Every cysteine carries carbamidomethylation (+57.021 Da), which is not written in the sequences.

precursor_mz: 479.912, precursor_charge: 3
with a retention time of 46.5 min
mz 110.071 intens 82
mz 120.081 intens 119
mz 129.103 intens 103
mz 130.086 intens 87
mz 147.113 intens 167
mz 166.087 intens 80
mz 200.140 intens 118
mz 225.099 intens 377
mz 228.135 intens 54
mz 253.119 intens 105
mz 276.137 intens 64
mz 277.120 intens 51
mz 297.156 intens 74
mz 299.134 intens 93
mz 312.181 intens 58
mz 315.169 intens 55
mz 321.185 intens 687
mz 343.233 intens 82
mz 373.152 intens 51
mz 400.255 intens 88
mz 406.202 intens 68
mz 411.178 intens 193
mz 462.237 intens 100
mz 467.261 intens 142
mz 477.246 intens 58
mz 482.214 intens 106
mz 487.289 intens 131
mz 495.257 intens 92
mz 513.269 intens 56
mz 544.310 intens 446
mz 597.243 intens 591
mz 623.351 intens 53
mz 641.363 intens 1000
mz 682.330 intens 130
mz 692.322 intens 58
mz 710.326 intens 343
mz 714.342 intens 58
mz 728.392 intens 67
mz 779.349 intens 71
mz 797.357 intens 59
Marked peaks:
* 110.071 = imm. H
* 129.103 = y1-18
* 130.086 = y1-17
* 147.113 = y1
* 225.099 = b2
* 299.134 = PGSG internal
* 312.181 = y7-18^2
* 321.185 = y7^2
* 343.233 = y3
* 373.152 = WAD internal
* 400.255 = y4
* 411.178 = b3
* 482.214 = b4
* 487.289 = y5
* 495.257 = PGSGPV internal
* 544.310 = y6
* 597.243 = b5
* 623.351 = y7-18
* 641.363 = y7
* 682.330 = a6
* 692.322 = b6-18
* 710.326 = b6
* 728.392 = y8
* 779.349 = b7-18
* 797.357 = b7
Candidate sequences:
* SHWADLSPGSGPVK, probability 99%
PTMs: none | Calculated mass: 1436.7048 Da | Matched intensity: 81% | Backbone bonds with an ion: 11 of 13 | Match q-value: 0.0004 | Protein's organism: Danio rerio | Measured neutral mass: 1436.714 Da | Peptide ends: one end was not made by the enzyme | Order not shown by the fragments: S1-H2, P12-V13

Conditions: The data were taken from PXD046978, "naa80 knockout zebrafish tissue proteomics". This sample is of Danio rerio origin. Recorded for this sample: material: gut; genotype: wild type. Digestion was done with trypsin. Measured on Orbitrap Exploris 480 (HCD).